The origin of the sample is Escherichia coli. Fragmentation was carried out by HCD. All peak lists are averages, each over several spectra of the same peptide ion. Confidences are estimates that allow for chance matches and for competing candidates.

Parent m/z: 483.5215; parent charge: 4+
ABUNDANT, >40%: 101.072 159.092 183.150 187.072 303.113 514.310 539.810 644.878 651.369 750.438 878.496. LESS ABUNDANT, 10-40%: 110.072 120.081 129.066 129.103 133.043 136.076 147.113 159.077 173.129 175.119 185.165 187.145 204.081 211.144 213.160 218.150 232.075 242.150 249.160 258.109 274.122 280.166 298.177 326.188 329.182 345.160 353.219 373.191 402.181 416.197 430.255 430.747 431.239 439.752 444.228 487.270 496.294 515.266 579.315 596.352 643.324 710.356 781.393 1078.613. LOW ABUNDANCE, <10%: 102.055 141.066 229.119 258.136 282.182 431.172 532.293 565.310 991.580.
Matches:
1) VLC(cam)AAQPLSIQVHPNKR - 99%
Modified residues: carbamidomethylation on C3 | Theoretical neutral mass: 1930.0571 Da | Intensity explained: 65% | Cleavages seen: 13 of 16
Fragment assignments: imm(Q) 101.072, imm(H) 110.072, imm(C(cam)) 133.043, y1+ 175.119, PL-CO internal 183.150, a2+ 185.165, C(cam)A-CO internal 204.081, PL internal 211.144, b2+ 213.160, C(cam)A internal 232.075, IQ internal 242.150, LC(cam) internal 274.122, PLS-H2O internal 280.166, PLS internal 298.177, C(cam)AA internal 303.113, y5++ 326.188, SIQ internal 329.182, LC(cam)A internal 345.160, b3+ 373.191, LC(cam)AA internal 416.197, y11+++ 430.255, C(cam)AAQ internal 431.172, y7-NH3++ 431.239, y7++ 439.752, b4+ 444.228, a5+ 487.270, y8++ 496.294, y4+ 514.310, b5+ 515.266, y9++ 539.810, y10++ 596.352, b6+ 643.324, y11++ 644.878, y5+ 651.369, y6+ 750.438, y7+ 878.496, y8+ 991.580, y9+ 1078.613